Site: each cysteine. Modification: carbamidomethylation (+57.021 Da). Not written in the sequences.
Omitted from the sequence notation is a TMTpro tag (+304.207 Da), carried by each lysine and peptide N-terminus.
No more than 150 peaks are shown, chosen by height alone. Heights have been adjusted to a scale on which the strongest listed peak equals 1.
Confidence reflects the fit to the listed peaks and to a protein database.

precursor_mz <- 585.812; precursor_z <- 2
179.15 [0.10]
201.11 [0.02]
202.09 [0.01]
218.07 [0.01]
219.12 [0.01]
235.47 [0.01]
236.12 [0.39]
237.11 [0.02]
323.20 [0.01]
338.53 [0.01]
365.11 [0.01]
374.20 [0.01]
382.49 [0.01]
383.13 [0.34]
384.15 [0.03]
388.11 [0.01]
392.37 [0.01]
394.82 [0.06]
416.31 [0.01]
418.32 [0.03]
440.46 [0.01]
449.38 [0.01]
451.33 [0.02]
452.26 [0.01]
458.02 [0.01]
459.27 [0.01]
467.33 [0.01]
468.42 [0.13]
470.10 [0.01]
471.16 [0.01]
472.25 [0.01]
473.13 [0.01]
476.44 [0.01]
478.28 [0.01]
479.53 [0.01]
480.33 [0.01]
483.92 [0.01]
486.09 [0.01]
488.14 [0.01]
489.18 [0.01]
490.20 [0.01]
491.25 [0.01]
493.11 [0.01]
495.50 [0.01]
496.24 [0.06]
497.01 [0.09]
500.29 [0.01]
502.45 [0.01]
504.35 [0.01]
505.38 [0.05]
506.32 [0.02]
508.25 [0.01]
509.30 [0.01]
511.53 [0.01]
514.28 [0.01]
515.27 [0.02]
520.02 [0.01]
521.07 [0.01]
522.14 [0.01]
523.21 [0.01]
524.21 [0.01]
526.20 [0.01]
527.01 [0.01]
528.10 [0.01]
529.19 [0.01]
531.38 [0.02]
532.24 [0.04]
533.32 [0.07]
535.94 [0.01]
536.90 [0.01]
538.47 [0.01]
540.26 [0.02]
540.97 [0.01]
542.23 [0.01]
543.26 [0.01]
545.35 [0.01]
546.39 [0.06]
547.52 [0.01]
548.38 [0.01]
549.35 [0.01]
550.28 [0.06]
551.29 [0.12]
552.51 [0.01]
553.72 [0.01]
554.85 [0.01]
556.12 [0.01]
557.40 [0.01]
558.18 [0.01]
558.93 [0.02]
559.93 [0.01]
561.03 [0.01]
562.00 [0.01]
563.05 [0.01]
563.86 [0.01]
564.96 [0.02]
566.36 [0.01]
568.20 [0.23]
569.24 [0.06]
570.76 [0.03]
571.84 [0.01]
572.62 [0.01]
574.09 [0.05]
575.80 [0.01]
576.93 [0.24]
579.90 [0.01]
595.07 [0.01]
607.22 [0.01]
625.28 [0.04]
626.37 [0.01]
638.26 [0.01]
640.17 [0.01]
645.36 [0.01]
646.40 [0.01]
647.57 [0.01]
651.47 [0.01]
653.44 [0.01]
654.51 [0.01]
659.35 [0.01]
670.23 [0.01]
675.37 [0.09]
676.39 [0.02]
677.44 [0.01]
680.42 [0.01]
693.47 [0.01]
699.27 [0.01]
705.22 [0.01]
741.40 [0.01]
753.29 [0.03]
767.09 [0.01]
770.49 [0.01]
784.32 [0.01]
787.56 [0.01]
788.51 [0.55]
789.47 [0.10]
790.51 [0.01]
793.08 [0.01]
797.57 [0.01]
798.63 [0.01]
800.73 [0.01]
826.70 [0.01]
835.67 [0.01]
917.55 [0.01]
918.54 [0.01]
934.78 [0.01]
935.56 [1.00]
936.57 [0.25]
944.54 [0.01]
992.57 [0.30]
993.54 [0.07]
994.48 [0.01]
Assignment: LQELFGC (prob. 99%)
Formula: C46[13C]7H84N10[15N]2O15S
Calculated mass: 1169.6075 Da
Share of listed intensity explained: 65%
Backbone bonds with an ion: 6 of 6
Peptide ends: one end was not made by the enzyme
Stretches of unproven order: none
Interpreted peaks: y(1) at 179.15; y(2) at 236.12; y(3) at 383.13; y(4) at 496.24; y(5) at 625.28; y(6) at 753.29; b(1) at 418.32; b(2) at 546.39; b(3) at 675.37; b(4) at 788.51; b(5) at 935.56; b(6) at 992.57; precursor-H2O(2+) at 576.93; y(3) 13C at 384.15; b(2) 13C at 547.52; y(5) 13C at 626.37; b(3) 13C at 676.39; b(4) 13C at 789.47; b(5) 13C at 936.57; b(6) 13C at 993.54

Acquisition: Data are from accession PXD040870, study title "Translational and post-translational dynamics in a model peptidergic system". The biological source of the sample is Rattus norvegicus. The sample: strain: Sprague Dawley; material: supraoptic nucleus (neuronal cell bodies); group: treatments mixed within TMT plex: control and 48 h water deprivation; fraction: 12. For digestion, trypsin was used. The spectra come from Orbitrap Fusion Lumos, and fragmentation was by CID. Fragment masses are of low resolution, good to about 0.5 m/z.